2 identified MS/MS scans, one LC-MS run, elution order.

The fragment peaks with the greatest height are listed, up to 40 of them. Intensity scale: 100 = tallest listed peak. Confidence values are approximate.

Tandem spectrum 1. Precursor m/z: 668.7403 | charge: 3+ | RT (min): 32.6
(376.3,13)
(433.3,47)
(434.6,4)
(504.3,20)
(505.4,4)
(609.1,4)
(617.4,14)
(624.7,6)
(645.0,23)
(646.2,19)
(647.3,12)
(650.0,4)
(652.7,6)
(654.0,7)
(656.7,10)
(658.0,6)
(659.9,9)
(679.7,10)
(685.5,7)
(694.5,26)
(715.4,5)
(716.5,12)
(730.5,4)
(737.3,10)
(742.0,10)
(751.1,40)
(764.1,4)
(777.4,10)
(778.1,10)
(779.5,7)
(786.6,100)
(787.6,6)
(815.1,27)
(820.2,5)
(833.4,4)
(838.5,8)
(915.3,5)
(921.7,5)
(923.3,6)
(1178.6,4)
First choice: YK[TMT6plex]QEQTPLAVIAGK[TMT6plex]
P(correct): 99%
Runners-up: -
Marked peaks:
y_1: 376.3
y_2: 433.3
y_4: 617.4
b_9²⁺: 645.0
b_10-H2O²⁺: 685.5
b_10²⁺: 694.5
y_5: 716.5
b_11-H2O²⁺: 742.0
b_11²⁺: 751.1
b_12-H2O²⁺: 777.4
b_12²⁺: 786.6
b_13²⁺: 815.1

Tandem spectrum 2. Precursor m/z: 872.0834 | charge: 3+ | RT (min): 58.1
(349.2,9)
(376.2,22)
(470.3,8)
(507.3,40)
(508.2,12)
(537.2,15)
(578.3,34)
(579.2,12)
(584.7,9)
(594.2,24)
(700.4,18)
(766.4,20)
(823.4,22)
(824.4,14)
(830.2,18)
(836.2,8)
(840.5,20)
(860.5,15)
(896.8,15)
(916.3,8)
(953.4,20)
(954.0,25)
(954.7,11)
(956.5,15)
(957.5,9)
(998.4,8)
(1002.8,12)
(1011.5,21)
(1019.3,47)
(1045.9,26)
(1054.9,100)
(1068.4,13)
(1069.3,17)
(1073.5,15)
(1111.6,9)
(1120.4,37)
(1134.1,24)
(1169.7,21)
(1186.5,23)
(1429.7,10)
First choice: NGQAVGTNTIGSSEAC[Carbamidomethyl]MLGGMAMK[TMT6plex]
P(correct): 90%
Runners-up: -
Marked peaks:
y_1: 376.2
b_5: 470.3
y_2: 507.3
y_2 13C: 508.2
y_3: 578.3
y_3 13C: 579.2
b_13²⁺: 594.2
y_5: 766.4
y_6: 823.4
y_6 13C: 824.4
y_14²⁺: 830.2
b_18²⁺: 896.8
b_20²⁺: 953.4
b_10: 956.5
b_10 13C: 957.5
b_21²⁺: 1019.3
b_22²⁺: 1054.9
y_19²⁺: 1073.5
b_23²⁺: 1120.4

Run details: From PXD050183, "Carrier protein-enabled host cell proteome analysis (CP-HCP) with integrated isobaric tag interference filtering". The sample material stems from Escherichia coli. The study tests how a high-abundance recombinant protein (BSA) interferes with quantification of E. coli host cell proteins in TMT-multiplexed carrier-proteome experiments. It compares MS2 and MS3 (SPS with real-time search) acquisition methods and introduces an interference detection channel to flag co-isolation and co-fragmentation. Recorded for this sample: strain: DH5-alpha; material: cell lysate digest; medium: LB broth. Protease for the digest: trypsin. For these measurements the instrument was Orbitrap Fusion and fragmentation was done by CID. Fragment m/z values are accurate only to about 0.5.